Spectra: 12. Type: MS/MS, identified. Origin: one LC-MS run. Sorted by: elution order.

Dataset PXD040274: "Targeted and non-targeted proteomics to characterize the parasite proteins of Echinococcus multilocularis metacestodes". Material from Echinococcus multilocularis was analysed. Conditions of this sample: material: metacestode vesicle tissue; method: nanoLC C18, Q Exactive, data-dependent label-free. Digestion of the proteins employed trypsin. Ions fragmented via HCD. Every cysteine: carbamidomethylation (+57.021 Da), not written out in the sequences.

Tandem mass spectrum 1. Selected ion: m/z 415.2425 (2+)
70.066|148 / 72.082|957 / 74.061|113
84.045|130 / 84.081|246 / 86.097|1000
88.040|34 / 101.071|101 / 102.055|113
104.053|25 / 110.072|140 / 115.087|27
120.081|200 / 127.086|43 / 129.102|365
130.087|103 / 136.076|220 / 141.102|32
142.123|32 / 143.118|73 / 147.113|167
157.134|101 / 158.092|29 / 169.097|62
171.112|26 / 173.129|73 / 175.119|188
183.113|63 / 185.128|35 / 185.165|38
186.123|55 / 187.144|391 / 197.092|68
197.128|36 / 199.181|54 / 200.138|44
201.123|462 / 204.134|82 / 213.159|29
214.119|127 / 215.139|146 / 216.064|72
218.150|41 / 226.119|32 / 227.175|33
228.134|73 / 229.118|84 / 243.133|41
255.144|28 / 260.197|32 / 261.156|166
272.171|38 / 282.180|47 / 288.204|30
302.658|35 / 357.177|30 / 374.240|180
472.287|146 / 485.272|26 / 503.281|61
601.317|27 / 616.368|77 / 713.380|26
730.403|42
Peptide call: VNLELGGK
Posterior probability: 0.99
Peak annotations: 86.097 = imm. L/I; 72.082 = imm. V; 129.102 = y1-H2O; 84.081 = imm. K-NH3; 374.240 = y4; 147.113 = y1; 261.156 = y3; 215.139 = int. LE-CO; 84.045 = imm. E-H2O; 214.119 = b2; 102.055 = imm. E; 130.087 = y1-NH3; 204.134 = y2; 616.368 = y6; 228.134 = int. NL; 143.118 = int. LG-CO; 197.092 = b2-NH3; 503.281 = y5; 186.123 = a2; 200.138 = int. NL-CO; 730.403 = y7; 243.133 = int. LE; 357.177 = int. NLE; 171.112 = int. LG; 713.380 = y7-NH3; 485.272 = y5-H2O

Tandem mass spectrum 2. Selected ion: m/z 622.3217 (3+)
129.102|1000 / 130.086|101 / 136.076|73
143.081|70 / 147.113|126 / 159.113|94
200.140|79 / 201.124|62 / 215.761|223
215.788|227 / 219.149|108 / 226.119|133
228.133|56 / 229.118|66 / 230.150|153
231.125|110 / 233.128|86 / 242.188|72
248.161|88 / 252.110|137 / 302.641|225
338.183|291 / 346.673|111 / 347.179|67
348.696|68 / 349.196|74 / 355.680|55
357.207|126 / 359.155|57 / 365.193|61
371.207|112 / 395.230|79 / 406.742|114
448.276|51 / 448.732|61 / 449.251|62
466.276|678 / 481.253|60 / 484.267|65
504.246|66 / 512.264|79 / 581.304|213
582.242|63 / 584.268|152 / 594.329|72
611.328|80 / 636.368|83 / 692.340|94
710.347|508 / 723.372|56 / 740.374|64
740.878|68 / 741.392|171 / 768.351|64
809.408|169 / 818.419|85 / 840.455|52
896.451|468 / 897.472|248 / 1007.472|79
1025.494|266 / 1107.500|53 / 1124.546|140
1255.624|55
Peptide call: TKHNLFVESVEDYRK
Posterior probability: 0.99
Peak annotations: 129.102 = y1-H2O; 466.276 = y3; 710.347 = y5; 896.451 = y7; 1025.494 = y8; 581.304 = y4; 741.392 = b6; 809.408 = y6; 230.150 = b2; 1124.546 = y9; 252.110 = int. HN; 147.113 = y1; 371.207 = b6^2; 346.673 = y5-H2O^2; 130.086 = y1-NH3; 692.340 = y5-H2O; 818.419 = y13^2; 200.140 = int. NL-CO; 512.264 = int. HNLF; 1007.472 = y8-H2O; 349.196 = b3-H2O; 136.076 = imm. Y; 594.329 = b5; 740.878 = y12-H2O^2; 504.246 = y8-H2O^2; 229.118 = int. VE; 201.124 = int. VE-CO; 449.251 = y3-NH3; 448.732 = y7^2; 365.193 = int. HNL; 481.253 = b4; 228.133 = int. NL; 355.680 = y5^2

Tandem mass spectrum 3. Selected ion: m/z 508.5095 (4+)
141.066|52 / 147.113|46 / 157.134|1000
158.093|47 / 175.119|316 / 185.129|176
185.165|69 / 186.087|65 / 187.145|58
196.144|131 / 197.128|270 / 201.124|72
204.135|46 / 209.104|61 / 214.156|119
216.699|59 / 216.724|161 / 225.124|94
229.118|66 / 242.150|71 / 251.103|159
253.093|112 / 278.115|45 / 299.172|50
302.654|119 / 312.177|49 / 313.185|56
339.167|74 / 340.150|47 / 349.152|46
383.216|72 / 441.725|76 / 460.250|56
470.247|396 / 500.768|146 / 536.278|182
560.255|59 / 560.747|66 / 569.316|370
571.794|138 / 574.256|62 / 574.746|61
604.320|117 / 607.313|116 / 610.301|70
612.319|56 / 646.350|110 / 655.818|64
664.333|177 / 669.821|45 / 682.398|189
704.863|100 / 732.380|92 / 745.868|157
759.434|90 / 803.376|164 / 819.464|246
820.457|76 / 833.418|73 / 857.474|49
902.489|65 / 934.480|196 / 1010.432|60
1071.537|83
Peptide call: AIQLDYNAAHDHLVSAHR
Posterior probability: 0.99
Peak annotations: 157.134 = a2; 470.247 = y4; 569.316 = y5; 175.119 = y1; 819.464 = y7; 934.480 = y8; 682.398 = y6; 536.278 = y9^2; 664.333 = y12^2; 185.129 = b2; 803.376 = y14^2; 745.868 = y13^2; 571.794 = y10^2; 214.156 = int. IQ-CO; 607.313 = y11^2; 253.093 = int. HD; 1071.537 = y9; 383.216 = y3; 201.124 = int. LD-CO; 242.150 = int. IQ; 229.118 = int. LD; 186.087 = int. NA; 655.818 = y12-NH3^2; 209.104 = int. AH; 313.185 = b3; 312.177 = y2; 158.093 = y1-NH3; 349.152 = int. YNA; 278.115 = int. YN

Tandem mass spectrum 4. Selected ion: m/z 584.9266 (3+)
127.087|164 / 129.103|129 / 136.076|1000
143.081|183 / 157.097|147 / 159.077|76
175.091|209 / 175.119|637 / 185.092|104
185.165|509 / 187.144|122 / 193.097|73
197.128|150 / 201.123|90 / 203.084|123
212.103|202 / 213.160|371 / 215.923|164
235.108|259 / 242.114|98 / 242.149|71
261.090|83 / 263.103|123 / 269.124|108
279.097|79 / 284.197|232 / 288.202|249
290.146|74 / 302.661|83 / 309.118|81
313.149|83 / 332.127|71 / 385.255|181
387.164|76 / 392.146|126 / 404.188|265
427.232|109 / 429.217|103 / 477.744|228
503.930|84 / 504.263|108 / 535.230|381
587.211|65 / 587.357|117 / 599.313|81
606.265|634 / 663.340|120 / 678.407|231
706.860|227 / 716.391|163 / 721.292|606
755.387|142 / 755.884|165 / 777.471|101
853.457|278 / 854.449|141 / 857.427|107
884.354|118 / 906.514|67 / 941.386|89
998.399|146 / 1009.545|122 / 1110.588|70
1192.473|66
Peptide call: VLAMEPNGGYDAMNDR
Posterior probability: 0.99
Peak annotations: 136.076 = imm. Y; 175.119 = y1; 606.265 = y5; 721.292 = y6; 185.165 = a2; 535.230 = y4; 213.160 = b2; 404.188 = y3; 284.197 = b3; 175.091 = int. AM-CO; 212.103 = int. PN; 998.399 = y9; 203.084 = int. AM; 884.354 = y7; 269.124 = int. PNG; 941.386 = y8; 261.090 = int. ME; 279.097 = int. YD; 387.164 = y3-NH3; 290.146 = y2; 332.127 = int. AME; 1192.473 = y11-NH3
Probably mixed in: AAVPSGASTGVHEAVELR, charge 3, m/z 584.31; its peaks: 143.081 = b2; 242.149 = b3; 288.202 = y2; 716.391 = y6; 853.457 = y7; 1009.545 = y9; 1110.588 = y10

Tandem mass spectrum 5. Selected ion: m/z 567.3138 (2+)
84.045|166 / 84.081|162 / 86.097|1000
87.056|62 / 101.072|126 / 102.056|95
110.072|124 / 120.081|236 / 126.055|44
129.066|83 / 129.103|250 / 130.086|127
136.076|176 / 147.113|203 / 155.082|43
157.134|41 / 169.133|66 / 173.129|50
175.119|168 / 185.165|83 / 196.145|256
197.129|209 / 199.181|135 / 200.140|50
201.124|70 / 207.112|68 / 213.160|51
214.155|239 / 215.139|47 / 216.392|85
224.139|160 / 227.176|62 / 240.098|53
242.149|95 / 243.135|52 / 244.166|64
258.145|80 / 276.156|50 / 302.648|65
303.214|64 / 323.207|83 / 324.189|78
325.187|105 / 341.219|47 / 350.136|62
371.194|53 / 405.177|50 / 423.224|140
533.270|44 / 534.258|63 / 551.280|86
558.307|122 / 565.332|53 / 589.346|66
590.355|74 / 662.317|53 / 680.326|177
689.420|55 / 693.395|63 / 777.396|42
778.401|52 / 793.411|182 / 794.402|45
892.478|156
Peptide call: QLVLEQFEK
Posterior probability: 0.99
Peak annotations: 86.097 = imm. L/I; 129.103 = y1-H2O; 214.155 = a2; 120.081 = imm. F; 147.113 = y1; 793.411 = y6; 680.326 = y5; 84.045 = imm. E-H2O; 84.081 = imm. K-NH3; 224.139 = b2-H2O; 892.478 = y7; 423.224 = y3; 130.086 = y1-NH3; 101.072 = a1; 558.307 = precursor-H2O^2; 242.149 = b2; 102.056 = imm. E; 551.280 = y4; 323.207 = b3-H2O; 185.165 = int. LV-CO; 258.145 = y2-H2O; 324.189 = b3-NH3; 534.258 = y4-NH3; 693.395 = b6-H2O; 662.317 = y5-H2O; 565.332 = b5-H2O; 371.194 = int. LEQ; 243.135 = int. LE; 213.160 = int. LV; 405.177 = int. EQF; 276.156 = y2; 215.139 = int. LE-CO; 341.219 = b3; 533.270 = y4-H2O

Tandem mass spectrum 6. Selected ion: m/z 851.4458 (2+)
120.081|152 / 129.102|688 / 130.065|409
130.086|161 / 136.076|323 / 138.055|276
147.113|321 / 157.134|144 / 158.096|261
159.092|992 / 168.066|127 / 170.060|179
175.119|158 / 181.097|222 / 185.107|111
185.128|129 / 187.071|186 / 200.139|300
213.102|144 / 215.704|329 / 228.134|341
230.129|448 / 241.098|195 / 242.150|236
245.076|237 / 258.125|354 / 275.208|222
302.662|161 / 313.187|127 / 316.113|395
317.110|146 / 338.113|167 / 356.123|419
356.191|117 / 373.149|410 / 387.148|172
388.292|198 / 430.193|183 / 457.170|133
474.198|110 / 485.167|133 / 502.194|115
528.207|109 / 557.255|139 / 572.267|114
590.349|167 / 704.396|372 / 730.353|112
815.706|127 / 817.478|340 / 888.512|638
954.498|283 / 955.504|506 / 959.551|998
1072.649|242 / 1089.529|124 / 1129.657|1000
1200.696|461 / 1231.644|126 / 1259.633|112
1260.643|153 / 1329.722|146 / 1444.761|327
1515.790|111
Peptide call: WADEAGLAAINSDIKK
Posterior probability: 0.99
Peak annotations: 1129.657 = y11; 959.551 = y9; 159.092 = imm. W; 129.102 = y1-H2O; 888.512 = y8; 1200.696 = y12; 230.129 = a2; 373.149 = b3; 316.113 = int. ADE; 704.396 = y6; 258.125 = b2; 228.134 = int. IN; 817.478 = y7; 1444.761 = y14; 147.113 = y1; 200.139 = int. IN-CO; 1072.649 = y10; 245.076 = int. DE; 242.150 = int. AGL; 275.208 = y2; 388.292 = y3; 187.071 = int. AD; 430.193 = int. INSD; 387.148 = int. ADEA; 590.349 = y5; 130.086 = y1-NH3; 1329.722 = y13; 317.110 = int. NSD; 157.134 = int. LA-CO; 185.128 = int. LA; 313.187 = int. AGLA; 502.194 = b4; 1515.790 = y15; 474.198 = a4

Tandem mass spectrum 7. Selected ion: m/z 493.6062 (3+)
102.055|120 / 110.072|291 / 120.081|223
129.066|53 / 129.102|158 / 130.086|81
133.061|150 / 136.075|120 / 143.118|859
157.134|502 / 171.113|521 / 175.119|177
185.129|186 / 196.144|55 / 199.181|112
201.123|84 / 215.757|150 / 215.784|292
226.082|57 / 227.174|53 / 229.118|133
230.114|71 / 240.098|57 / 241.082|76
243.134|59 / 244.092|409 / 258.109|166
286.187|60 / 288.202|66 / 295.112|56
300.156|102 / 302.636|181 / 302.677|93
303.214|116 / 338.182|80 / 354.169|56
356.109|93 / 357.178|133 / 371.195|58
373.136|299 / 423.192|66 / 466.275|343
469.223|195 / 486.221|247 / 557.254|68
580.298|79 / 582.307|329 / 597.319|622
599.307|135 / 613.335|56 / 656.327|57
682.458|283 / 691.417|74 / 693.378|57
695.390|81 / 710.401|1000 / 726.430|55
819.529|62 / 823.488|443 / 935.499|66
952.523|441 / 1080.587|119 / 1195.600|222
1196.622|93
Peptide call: VALDQEILMYRK
Posterior probability: 0.99
Peak annotations: 710.401 = y5; 143.118 = a2; 597.319 = y4; 171.113 = b2; 157.134 = int. AL-CO; 823.488 = y6; 952.523 = y7; 244.092 = int. DQ; 466.275 = y3; 373.136 = int. DQE; 486.221 = int. LDQE; 1195.600 = y9; 185.129 = int. AL; 258.109 = int. QE; 129.102 = y1-H2O; 357.178 = int. LDQ; 229.118 = int. LD; 102.055 = imm. E; 136.075 = imm. Y; 1080.587 = y8; 303.214 = y2; 199.181 = int. IL-CO; 300.156 = int. ALD; 201.123 = int. LD-CO; 130.086 = y1-NH3; 580.298 = y4-NH3; 230.114 = int. QE-CO; 935.499 = y7-NH3; 286.187 = y2-NH3; 243.134 = int. EI; 371.195 = int. QEI; 656.327 = b6; 693.378 = y5-NH3; 240.098 = int. QE-H2O; 295.112 = int. MY; 227.174 = int. IL

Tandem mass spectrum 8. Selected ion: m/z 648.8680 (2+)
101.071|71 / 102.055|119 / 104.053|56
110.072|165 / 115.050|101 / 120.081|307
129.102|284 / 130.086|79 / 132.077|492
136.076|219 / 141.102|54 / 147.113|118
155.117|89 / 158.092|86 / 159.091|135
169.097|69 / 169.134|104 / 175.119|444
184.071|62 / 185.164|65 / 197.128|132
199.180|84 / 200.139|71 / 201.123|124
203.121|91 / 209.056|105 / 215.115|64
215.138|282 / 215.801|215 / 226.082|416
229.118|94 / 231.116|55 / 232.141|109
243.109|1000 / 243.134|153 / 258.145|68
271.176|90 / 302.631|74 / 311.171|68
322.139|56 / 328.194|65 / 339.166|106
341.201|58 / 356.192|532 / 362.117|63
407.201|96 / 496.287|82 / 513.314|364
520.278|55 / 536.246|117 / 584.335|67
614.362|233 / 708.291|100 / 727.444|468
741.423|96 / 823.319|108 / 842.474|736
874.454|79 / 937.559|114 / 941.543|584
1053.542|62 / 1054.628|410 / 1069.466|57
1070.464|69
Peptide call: NQLVDLTPAIGR
Posterior probability: 0.99
Peak annotations: 243.109 = b2; 842.474 = y8; 941.543 = y9; 356.192 = b3; 727.444 = y7; 175.119 = y1; 226.082 = b2-NH3; 1054.628 = y10; 513.314 = y5; 215.138 = int. LT; 614.362 = y6; 197.128 = int. LT-H2O; 201.123 = int. DL-CO; 232.141 = y2; 339.166 = b3-NH3; 229.118 = int. DL; 158.092 = y1-NH3; 496.287 = y5-NH3; 101.071 = imm. Q; 169.097 = int. PA; 328.194 = a3; 215.115 = a2; 141.102 = int. PA-CO

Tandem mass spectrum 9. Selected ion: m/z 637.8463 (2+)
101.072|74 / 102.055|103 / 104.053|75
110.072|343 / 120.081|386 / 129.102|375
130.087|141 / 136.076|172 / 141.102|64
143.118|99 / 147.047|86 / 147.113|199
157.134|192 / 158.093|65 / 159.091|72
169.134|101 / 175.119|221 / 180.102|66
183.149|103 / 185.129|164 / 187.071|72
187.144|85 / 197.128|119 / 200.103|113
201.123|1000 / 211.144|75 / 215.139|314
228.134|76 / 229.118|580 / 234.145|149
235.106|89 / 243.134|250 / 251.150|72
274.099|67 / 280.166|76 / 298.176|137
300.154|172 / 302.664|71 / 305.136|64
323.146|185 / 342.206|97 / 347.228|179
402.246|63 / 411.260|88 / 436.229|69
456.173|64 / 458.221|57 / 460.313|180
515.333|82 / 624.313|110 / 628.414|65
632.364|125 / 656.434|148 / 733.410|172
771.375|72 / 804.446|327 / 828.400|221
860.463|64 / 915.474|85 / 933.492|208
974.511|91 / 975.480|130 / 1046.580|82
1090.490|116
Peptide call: DIIEATGDILSK
Posterior probability: 0.99
Peak annotations: 201.123 = a2; 229.118 = b2; 129.102 = y1-H2O; 804.446 = y8; 933.492 = y9; 147.113 = y1; 460.313 = y4; 347.228 = y3; 733.410 = y7; 234.145 = y2; 130.087 = y1-NH3; 632.364 = y6; 102.055 = imm. E; 342.206 = b3; 915.474 = y9-H2O; 1046.580 = y10

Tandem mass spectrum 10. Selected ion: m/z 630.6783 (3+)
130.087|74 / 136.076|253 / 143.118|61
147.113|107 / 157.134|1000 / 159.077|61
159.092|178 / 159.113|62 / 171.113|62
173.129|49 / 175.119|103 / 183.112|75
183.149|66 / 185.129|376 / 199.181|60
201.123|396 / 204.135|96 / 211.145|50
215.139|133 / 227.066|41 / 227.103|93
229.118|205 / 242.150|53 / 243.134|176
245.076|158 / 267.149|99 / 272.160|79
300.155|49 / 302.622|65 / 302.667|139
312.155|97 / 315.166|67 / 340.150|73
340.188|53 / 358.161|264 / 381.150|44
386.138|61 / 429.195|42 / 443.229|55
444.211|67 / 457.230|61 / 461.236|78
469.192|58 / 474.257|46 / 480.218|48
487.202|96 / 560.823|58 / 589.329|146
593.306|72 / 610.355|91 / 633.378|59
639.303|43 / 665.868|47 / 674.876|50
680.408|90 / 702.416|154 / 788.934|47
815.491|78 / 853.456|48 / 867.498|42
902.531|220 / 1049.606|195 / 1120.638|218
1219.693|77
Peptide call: ALEDIEVAFSIIKQEGK
Posterior probability: 0.99
Peak annotations: 157.134 = a2; 201.123 = int. SI; 185.129 = b2; 358.161 = int. LED; 902.531 = y8; 1120.638 = y10; 229.118 = int. DI; 1049.606 = y9; 243.134 = int. LE; 245.076 = int. ED; 702.416 = y6; 589.329 = y5; 215.139 = int. LE-CO; 147.113 = y1; 487.202 = int. EDIE; 204.135 = y2; 610.355 = y11^2; 815.491 = y7; 461.236 = y4; 183.112 = int. SI-H2O; 130.087 = y1-NH3; 340.150 = int. LED-H2O; 315.166 = y3-H2O; 444.211 = y4-NH3; 171.113 = int. VA; 143.118 = int. VA-CO; 457.230 = int. DIEV; 560.823 = y10^2; 443.229 = y4-H2O; 674.876 = y12^2; 300.155 = int. EVA; 173.129 = int. SI-CO; 853.456 = y15^2; 788.934 = y14^2; 665.868 = y12-H2O^2; 429.195 = b4; 227.066 = int. ED-H2O

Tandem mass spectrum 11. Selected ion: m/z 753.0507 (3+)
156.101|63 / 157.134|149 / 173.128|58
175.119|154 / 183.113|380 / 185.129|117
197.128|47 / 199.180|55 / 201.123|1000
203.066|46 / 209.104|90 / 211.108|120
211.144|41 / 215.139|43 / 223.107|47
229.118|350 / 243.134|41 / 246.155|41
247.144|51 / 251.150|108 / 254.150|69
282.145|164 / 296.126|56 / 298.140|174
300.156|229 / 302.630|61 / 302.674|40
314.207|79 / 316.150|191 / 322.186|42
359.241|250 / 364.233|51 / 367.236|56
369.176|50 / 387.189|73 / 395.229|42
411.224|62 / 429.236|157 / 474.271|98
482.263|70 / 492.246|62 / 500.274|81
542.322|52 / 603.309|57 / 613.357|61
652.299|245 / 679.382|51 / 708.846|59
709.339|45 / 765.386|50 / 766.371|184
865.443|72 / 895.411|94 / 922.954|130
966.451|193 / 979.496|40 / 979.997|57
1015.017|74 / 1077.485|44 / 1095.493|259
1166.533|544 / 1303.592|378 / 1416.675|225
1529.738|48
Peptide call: EVALDSLILHAEAEYEDLAR
Posterior probability: 0.99
Peak annotations: 201.123 = a2; 1166.533 = y10; 1303.592 = y11; 229.118 = b2; 1095.493 = y9; 359.241 = y3; 652.299 = y11^2; 300.156 = b3; 1416.675 = y12; 966.451 = y8; 316.150 = int. LDS; 766.371 = y6; 298.140 = int. LDS-H2O; 282.145 = b3-H2O; 429.236 = int. LDSL; 175.119 = y1; 157.134 = int. AL-CO; 922.954 = y16^2; 211.108 = b2-H2O; 185.129 = int. AL; 251.150 = int. LH; 474.271 = y4; 895.411 = y7; 209.104 = int. HA; 314.207 = int. SLI; 1015.017 = y18^2; 387.189 = int. ALDS; 865.443 = y15^2; 708.846 = y12^2; 603.309 = y5; 979.997 = y17^2+i; 364.233 = int. ILH; 765.386 = y13^2; 203.066 = int. DS; 1077.485 = y9-H2O; 322.186 = int. LHA; 395.229 = b4-H2O; 246.155 = y2; 979.496 = y17^2

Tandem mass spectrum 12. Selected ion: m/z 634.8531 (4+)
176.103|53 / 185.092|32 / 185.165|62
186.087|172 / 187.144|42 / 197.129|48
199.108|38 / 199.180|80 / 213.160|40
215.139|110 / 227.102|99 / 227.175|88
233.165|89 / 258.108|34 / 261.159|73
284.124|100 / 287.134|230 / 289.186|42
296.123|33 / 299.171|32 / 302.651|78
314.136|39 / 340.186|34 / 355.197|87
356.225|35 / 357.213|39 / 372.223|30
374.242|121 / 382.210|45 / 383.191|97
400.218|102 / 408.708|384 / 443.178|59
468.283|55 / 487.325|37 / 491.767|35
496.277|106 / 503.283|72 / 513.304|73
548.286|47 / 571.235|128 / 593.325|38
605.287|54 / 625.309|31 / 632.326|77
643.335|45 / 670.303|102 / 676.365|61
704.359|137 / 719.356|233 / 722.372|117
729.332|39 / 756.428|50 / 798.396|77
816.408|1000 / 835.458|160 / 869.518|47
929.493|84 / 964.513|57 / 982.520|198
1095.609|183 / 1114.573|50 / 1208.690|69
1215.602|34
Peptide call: EPLPEGVLFLLLTGQIPSEEQVK
Posterior probability: 0.99
Peak annotations: 816.408 = y7; 408.708 = y7^2; 719.356 = y6; 287.134 = int. TGQ; 982.520 = b9; 1095.609 = b10; 186.087 = int. GQ; 835.458 = b8; 704.359 = b7-H2O; 571.235 = int. PSEEQ; 374.242 = y3; 722.372 = b7; 215.139 = int. LT; 496.277 = int. PEGVL; 400.218 = int. LTGQ; 670.303 = int. PSEEQV; 284.124 = int. PEG; 227.102 = b2; 383.191 = int. PEGV; 233.165 = int. LF-CO; 227.175 = int. LL; 929.493 = y8; 199.180 = int. LL-CO; 632.326 = y5; 798.396 = y7-H2O; 261.159 = int. LF; 503.283 = y4; 1208.690 = b11; 185.165 = int. VL-CO; 443.178 = int. PSEE; 964.513 = b9-H2O; 605.287 = b6-H2O; 1114.573 = y10; 197.129 = int. LT-H2O; 187.144 = int. LT-CO; 213.160 = int. VL; 357.213 = y3-NH3; 314.136 = int. PSE; 199.108 = a2; 593.325 = int. PLPEGV; 487.325 = int. LFLL; 340.186 = b3; 258.108 = int. EQ; 296.123 = int. PSE-H2O; 185.092 = int. PS; 299.171 = int. GQI